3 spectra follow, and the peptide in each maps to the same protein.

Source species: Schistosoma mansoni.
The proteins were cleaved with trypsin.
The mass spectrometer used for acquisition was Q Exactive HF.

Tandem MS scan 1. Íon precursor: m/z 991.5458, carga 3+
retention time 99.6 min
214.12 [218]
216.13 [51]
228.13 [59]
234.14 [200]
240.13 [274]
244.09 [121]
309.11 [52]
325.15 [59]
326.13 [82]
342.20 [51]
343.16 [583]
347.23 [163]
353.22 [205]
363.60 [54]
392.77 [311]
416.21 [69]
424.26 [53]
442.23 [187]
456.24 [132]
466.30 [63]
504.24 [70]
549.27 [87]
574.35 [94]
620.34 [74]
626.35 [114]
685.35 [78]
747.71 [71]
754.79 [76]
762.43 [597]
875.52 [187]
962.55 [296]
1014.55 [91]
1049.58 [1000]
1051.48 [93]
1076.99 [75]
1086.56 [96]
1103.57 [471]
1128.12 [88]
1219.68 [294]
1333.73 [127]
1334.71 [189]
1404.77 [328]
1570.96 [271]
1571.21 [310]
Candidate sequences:
- VNEVLASYNLPAALLANGLSSITSNILSK 99%
Ions assigned: b2+ at 214.12, y2-H2O+ at 216.13, internal-NL at 228.13, y2+ at 234.14, internal-PAA at 240.13, internal-NE at 244.09, b3-H2O+ at 325.15, b3-NH3+ at 326.13, internal-EVL at 342.20, b3+ at 343.16, y3+ at 347.23, internal-LPAA at 353.22, internal-ITSN at 416.21, b4+ at 442.23, internal-NEVL at 456.24, internal-PAALL at 466.30, y5+ at 574.35, b6+ at 626.35, y7+ at 762.43, y8+ at 875.52, y9+ at 962.55, y10+ at 1049.58, b10+ at 1103.57, y12+ at 1219.68, y13+ at 1333.73, y14+ at 1404.77

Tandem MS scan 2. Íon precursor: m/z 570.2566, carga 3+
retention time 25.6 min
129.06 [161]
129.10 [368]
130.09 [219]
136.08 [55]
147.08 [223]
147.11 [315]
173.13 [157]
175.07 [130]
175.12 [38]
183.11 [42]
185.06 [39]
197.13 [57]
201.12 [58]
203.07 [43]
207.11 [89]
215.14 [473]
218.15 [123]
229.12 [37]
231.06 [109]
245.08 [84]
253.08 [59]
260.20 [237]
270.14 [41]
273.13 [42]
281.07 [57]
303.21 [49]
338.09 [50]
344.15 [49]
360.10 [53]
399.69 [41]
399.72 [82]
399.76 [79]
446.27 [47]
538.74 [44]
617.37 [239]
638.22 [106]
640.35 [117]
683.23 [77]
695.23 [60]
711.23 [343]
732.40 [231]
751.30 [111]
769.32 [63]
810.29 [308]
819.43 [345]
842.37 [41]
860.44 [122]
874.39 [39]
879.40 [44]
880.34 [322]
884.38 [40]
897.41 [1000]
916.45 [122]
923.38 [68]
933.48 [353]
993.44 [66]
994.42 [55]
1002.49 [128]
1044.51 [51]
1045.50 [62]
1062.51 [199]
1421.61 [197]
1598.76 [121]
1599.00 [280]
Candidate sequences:
- SSLDDEENSDNSLRK 99%
Ions assigned: y1-H2O+ at 129.10, y1-NH3+ at 130.09, a2+ at 147.08, y1+ at 147.11, b2+ at 175.07, b3-H2O+ at 270.14, y2+ at 303.21, internal-LDD at 344.15, internal-DDE at 360.10, y5+ at 617.37, y6+ at 732.40, y7+ at 819.43, y8-NH3+ at 916.45, y8+ at 933.48, y9-H2O+ at 1044.51, y9+ at 1062.51, y12+ at 1421.61

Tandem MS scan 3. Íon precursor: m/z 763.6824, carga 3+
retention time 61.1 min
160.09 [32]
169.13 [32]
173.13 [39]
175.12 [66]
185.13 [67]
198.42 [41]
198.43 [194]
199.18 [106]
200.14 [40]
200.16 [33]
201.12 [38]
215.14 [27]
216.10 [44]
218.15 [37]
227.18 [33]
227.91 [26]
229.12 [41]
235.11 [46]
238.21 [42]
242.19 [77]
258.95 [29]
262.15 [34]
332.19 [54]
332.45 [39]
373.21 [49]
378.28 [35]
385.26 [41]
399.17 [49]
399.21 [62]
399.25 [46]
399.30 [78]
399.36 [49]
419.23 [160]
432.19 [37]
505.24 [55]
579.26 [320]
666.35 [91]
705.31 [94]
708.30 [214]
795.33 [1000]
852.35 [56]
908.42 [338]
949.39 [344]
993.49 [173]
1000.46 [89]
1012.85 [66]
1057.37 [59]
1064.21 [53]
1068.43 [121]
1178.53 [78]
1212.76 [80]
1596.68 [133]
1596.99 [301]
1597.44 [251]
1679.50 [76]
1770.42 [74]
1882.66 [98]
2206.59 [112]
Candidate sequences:
- IASTLTNLYEDC(+57.02)LSEC(+57.02)SGGAK 99%
Ions assigned: b2+ at 185.13, y2-H2O+ at 200.14, y2-NH3+ at 201.12, y2+ at 218.15, y4+ at 332.19, b4+ at 373.21, y5+ at 419.23, y6+ at 579.26, y7+ at 708.30, y8+ at 795.33, y9+ at 908.42

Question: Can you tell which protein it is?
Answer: Putative programmed cell death 6-interacting protein (A0A3Q0KIV9).

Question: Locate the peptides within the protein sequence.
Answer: IASTLTNLYEDCLSECSGGAK (203-223), VNEVLASYNLPAALLANGLSSITSNILSK (380-408), SSLDDEENSDNSLRK (444-458).

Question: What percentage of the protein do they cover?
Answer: Coverage by residue: 65 of 854 (8%).